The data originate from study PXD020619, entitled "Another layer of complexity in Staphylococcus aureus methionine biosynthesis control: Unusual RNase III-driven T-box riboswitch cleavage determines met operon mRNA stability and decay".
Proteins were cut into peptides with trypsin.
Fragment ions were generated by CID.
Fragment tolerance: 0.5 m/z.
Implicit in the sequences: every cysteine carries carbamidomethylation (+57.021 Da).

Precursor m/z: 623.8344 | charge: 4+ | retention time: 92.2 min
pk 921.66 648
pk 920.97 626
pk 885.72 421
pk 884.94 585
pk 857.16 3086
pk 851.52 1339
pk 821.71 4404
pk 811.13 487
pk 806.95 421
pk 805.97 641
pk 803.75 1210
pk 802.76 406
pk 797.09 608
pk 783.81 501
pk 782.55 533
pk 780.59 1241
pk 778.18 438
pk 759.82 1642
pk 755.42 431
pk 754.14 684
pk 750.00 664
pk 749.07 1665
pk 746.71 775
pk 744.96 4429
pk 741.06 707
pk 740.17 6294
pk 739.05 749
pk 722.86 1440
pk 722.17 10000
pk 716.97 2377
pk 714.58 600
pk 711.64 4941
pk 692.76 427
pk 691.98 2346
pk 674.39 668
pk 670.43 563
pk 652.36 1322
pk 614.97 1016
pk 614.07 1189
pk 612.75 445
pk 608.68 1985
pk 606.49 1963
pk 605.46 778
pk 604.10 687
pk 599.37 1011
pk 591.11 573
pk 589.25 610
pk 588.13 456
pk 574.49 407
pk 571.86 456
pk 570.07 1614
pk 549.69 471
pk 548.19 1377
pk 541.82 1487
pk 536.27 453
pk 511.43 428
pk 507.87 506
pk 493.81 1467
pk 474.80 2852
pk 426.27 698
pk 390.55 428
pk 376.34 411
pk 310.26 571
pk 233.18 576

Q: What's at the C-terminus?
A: Lysine, symbol K.

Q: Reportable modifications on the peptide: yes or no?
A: No modifications to list.

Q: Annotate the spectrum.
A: y(7)+ 803.75, y(11)++ 606.49, y(13)++ +PI 711.64, y(13)+++ 474.80, y(14)++ +G 740.17, y(14)+++ 493.81, y(15)++ +Y 821.71, y(15)+++ 548.19, y(16)++ +A 857.16, y(20)+++ 744.96, b(3)+ +FID 376.34, b(5)+ +YL 652.36, b(6)+ +Q 780.59, b(7)+ +A 851.52, y(6)-H2O+ 714.58

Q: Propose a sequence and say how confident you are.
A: FIDYLQAYGPIITGHAHPHITK
Conf.: 0.99

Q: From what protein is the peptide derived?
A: Glutamate-1-semialdehyde 2,1-aminomutase 2 (hemL2, A6QI46), residues 55 to 76.

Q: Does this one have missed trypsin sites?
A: Zero.

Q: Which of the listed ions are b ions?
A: b3, b5, b6 and b7.

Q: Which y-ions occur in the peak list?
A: y7, y11, y13, y14, y15, y16 and y20.